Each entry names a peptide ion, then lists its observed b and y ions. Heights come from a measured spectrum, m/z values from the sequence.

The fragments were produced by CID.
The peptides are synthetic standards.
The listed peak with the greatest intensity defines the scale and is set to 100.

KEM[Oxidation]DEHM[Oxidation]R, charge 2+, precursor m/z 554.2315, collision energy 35
175.119	8 = y1+
258.145	8 = b2+
260.607	6 = b4++
294.632	4 = y4++
322.154	6 = y2+
393.658	4 = b6++
405.180	4 = b3+
425.663	6 = y6++
459.213	25 = y3+
467.176	12 = b7++
490.184	100 = y7++
520.207	44 = b4+
588.256	35 = y4+
649.250	12 = b5+
703.283	12 = y5+
786.309	17 = b6+
850.318	13 = y6+
933.344	10 = b7+
979.361	17 = y7+

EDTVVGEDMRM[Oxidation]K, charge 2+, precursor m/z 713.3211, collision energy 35
294.148	2 = y2+
346.124	9 = b3+
441.694	6 = y7++
445.193	15 = b4+
450.249	4 = y3+
491.228	28 = y8++
540.762	10 = y9++
544.261	12 = b5+
581.290	43 = y4+
591.286	100 = y10++
601.283	5 = b6+
640.268	50 = b11++
648.800	24 = y11++
696.317	27 = y5+
730.325	5 = b7+
825.359	12 = y6+
845.352	13 = b8+
882.381	100 = y7+
981.449	50 = y8+
1080.518	3 = y9+
1132.494	7 = b10+
1181.565	3 = y10+
1279.529	3 = b11+

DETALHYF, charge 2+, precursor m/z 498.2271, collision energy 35
166.086	20 = y1+
245.077	54 = b2+
329.150	20 = y2+
334.156	1 = b6++
346.124	23 = b3+
376.192	8 = y6++
415.688	21 = b7++
417.162	12 = b4+
440.714	5 = y7++
466.208	39 = y3+
530.246	13 = b5+
579.293	39 = y4+
650.330	37 = y5+
667.305	18 = b6+
751.377	100 = y6+
830.368	27 = b7+

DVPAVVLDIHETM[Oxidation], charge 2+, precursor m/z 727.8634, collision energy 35
383.193	2 = b4+
482.261	8 = b5+
533.202	7 = y4+
581.329	8 = b6+
620.816	100 = y11++
646.286	5 = y5+
670.350	2 = y12++
694.413	9 = b7+
761.313	15 = y6+
809.440	3 = b8+
874.398	13 = y7+
922.524	6 = b9+
973.466	18 = y8+
1059.583	2 = b10+
1072.534	3 = y9+
1188.626	1 = b11+
1240.624	3 = y11+
1289.674	6 = b12+

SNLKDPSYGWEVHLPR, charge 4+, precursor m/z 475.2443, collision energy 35
202.082	13 = b2+
261.661	3 = y4++
272.172	2 = y2+
311.195	8 = y5++
315.166	4 = b3+
328.174	2 = b6++
331.847	6 = y8+++
371.690	15 = b7++
375.716	3 = y6++
385.256	5 = y3+
386.201	39 = y9+++
415.212	1 = y10+++
447.563	10 = y11+++
453.222	9 = b8++
468.756	16 = y7++
485.905	1 = y12+++
497.267	50 = y8++
505.241	2 = b13+++
522.315	13 = y4+
528.604	22 = y13+++
542.935	2 = b14+++
558.288	6 = b5+
566.298	100 = y14+++
574.772	1 = b10++
578.799	47 = y9++
604.313	7 = y15+++
621.383	2 = y5+
622.315	5 = y10++
639.293	1 = b11++
655.341	3 = b6+
670.841	5 = y11++
728.354	5 = y12++
742.373	9 = b7+

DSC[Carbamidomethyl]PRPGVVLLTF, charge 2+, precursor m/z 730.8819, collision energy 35
267.134	8 = y2+
380.218	2 = y3+
484.735	1 = b9++
493.302	2 = y4+
541.277	10 = b10++
549.837	1 = y10++
592.370	7 = y5+
597.819	36 = b11++
616.251	4 = b5+
629.852	6 = y11++
648.342	100 = b12++
713.304	4 = b6+
845.513	3 = y8+
869.393	8 = b8+
968.462	8 = b9+
1081.546	12 = b10+
1098.667	4 = y10+
1194.630	25 = b11+

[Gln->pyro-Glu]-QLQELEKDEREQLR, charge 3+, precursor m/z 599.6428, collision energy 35
175.119	1 = y1+
225.123	1 = b2+
288.203	1 = y2+
351.206	11 = y5++
353.182	9 = b3+
416.262	100 = y3+
473.241	4 = y7++
482.225	9 = b4+
484.240	1 = b8++
537.289	13 = y8++
545.304	3 = y4+
548.761	1 = b9++
658.352	23 = y10++
691.333	1 = b11++
722.873	20 = y11++
724.351	2 = b6+
786.902	3 = y12++
811.905	1 = b13++
830.448	3 = y6+
967.473	36 = b8+

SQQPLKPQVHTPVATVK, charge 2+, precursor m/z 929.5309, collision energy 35
344.156	4 = b3+
347.229	2 = y3+
418.266	4 = y4+
441.209	2 = b4+
454.253	1 = b8++
517.334	1 = y5+
554.293	5 = b5+
572.317	2 = b10++
588.840	1 = y11++
614.387	19 = y6+
622.841	2 = b11++
652.888	8 = y12++
671.367	2 = b12++
682.388	2 = b6+
715.435	9 = y7+
720.902	2 = b13++
756.420	7 = b14++
757.956	39 = y14++
779.441	3 = b7+
806.944	7 = b15++
821.986	5 = y15++
852.494	11 = y8+
856.478	24 = b16++
886.015	5 = y16++
907.500	14 = b8+
951.562	3 = y9+
1006.568	4 = b9+
1079.621	2 = y10+
1143.627	11 = b10+
1176.674	100 = y11+
1244.675	20 = b11+
1304.769	8 = y12+
1417.853	2 = y13+
1440.796	5 = b13+
1511.833	4 = b14+
1514.905	13 = y14+

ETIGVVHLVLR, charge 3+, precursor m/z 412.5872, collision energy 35
319.211	4 = y5++
368.703	100 = b7++
401.203	8 = b4+
418.279	4 = y7++
446.790	60 = y8++
503.332	7 = y9++

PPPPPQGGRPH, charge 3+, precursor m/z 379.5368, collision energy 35
156.077	4 = y1+
195.113	12 = b2+
253.130	2 = y2+
262.140	13 = y5++
292.166	3 = b3+
374.696	4 = y7++
389.218	49 = b4+
423.222	10 = y8++
442.741	8 = b9++
466.252	9 = y4+
471.749	79 = y9++
486.271	12 = b5+
491.267	6 = b10++
520.275	47 = y10++
523.274	100 = y5+
614.330	3 = b6+
651.332	8 = y6+

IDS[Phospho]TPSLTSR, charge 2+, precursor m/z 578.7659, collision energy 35
175.119	1 = y1+
229.118	16 = b2+
262.151	12 = y2+
330.687	4 = y6++
363.199	25 = y3+
381.211	14 = y7++
396.117	9 = b3+
464.710	2 = y8++
476.283	3 = y4+
497.164	2 = b4+
522.224	35 = y9++
563.315	6 = y5+
660.367	100 = y6+
761.415	11 = y7+
928.414	16 = y8+
982.413	1 = b9+
1043.441	5 = y9+

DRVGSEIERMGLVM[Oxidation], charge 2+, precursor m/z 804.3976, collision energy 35
272.135	2 = b2+
371.204	3 = b3+
426.209	1 = y7++
443.717	1 = b8++
515.257	2 = b5+
521.767	5 = b9++
547.273	1 = y9++
566.268	2 = y5+
587.288	1 = b10++
590.789	1 = y10++
615.798	6 = b11++
644.300	9 = b6+
668.834	2 = y12++
672.340	17 = b12++
722.369	54 = y6+
746.884	100 = y13++
757.384	4 = b7+
851.411	2 = y7+
886.427	13 = b8+
964.495	10 = y8+
1042.528	2 = b9+
1093.538	2 = y9+
1173.568	2 = b10+
1180.570	1 = y10+
1230.590	2 = b11+
1237.592	3 = y11+
1336.660	3 = y12+

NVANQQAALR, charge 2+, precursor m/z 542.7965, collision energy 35
175.119	4 = y1+
214.119	22 = b2+
285.156	10 = b3+
288.203	10 = y2+
359.240	14 = y3+
399.199	4 = b4+
400.722	2 = y7++
430.277	13 = y4+
436.241	17 = y8++
485.775	12 = y9++
527.257	6 = b5+
558.336	13 = y5+
655.316	4 = b6+
686.394	11 = y6+
726.353	4 = b7+
797.390	3 = b8+
800.437	33 = y7+
871.474	100 = y8+
910.474	6 = b9+